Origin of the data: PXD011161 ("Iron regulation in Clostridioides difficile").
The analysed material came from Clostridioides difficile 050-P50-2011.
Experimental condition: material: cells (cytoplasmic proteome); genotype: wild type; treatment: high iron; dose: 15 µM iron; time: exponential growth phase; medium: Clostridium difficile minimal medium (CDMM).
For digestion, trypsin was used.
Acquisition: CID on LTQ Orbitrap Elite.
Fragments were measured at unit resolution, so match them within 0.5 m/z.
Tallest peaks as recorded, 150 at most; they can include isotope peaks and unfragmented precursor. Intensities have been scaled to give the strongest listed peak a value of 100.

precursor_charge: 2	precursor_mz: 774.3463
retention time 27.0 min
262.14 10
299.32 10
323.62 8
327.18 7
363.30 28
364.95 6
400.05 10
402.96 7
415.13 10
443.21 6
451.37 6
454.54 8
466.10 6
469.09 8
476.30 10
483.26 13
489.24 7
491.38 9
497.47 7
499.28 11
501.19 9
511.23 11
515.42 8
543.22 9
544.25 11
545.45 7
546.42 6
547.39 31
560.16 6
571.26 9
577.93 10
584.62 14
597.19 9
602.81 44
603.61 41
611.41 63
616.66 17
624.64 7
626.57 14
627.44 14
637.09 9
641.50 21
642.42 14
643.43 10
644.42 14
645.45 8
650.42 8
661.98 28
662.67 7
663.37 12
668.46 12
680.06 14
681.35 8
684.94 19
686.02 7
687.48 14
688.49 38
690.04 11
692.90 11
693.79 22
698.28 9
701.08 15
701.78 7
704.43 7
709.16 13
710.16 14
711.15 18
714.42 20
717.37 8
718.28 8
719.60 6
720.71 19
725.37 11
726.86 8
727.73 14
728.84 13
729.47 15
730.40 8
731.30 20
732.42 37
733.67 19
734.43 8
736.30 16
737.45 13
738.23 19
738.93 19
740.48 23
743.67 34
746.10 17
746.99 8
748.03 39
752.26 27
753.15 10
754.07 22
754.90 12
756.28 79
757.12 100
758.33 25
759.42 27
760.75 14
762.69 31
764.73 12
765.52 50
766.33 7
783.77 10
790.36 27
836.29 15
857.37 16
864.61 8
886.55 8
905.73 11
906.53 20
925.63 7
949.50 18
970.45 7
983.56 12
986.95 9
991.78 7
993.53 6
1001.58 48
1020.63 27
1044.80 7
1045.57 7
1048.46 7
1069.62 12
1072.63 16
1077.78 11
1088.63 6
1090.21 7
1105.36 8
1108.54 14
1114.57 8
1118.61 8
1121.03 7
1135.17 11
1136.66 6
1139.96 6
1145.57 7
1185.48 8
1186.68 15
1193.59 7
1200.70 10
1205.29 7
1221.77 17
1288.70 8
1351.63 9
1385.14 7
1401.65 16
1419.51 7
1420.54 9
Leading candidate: YYNSDDKN[+0.9840]AITDK [confident]
Formula: C66H98N16O27 | Matched intensity: 18% | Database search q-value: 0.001 | Organism: Clostridioides difficile
Annotated peaks:
262.14  y2
299.32  a2
327.18  b2
363.30  y3
476.30  y4
511.23  b4-NH3
547.39  y5
611.41  y11^2+
765.52  precursor-H2O^2+
790.36  y7
886.55  b7
905.73  y8
1001.58  b8
1020.63  y9
1072.63  b9
1185.48  b10
1221.77  y11
1401.65  b12